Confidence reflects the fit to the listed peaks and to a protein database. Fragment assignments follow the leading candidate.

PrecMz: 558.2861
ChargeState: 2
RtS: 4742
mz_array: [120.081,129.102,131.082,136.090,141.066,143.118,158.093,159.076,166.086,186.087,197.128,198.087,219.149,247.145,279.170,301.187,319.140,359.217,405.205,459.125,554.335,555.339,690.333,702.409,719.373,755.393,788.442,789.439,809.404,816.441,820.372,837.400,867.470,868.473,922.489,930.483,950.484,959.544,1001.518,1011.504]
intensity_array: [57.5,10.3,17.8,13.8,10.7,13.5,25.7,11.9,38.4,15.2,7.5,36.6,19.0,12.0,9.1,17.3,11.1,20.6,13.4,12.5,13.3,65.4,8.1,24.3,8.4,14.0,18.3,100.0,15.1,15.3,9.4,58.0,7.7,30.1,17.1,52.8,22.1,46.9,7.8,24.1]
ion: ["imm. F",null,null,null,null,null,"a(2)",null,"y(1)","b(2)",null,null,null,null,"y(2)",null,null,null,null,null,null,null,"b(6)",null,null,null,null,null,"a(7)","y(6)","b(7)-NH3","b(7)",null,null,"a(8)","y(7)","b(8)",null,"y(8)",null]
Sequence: NANFRSFIF (prob. 99%)
Modifications: none; Elemental formula: C53H74N14O13; Mass error: +1.5 ppm; Matched intensity: 38%; Cleavages seen: 6 of 8; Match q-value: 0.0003; Neutral mass: 1114.558 Da; Order not fixed by the main ion series: F4-S6

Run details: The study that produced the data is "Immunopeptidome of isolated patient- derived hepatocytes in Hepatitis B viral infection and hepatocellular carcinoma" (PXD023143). Taxon: Homo sapiens. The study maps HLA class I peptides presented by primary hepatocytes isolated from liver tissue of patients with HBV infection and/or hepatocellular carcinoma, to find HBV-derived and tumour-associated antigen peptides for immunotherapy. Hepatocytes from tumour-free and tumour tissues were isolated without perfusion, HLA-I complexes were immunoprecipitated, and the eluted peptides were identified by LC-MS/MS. Recorded for this sample: extract: HLA-I bound peptides (immunoprecipitation). No digest: the peptides were measured without adding a protease. Instrument: Orbitrap Fusion Lumos, HCD.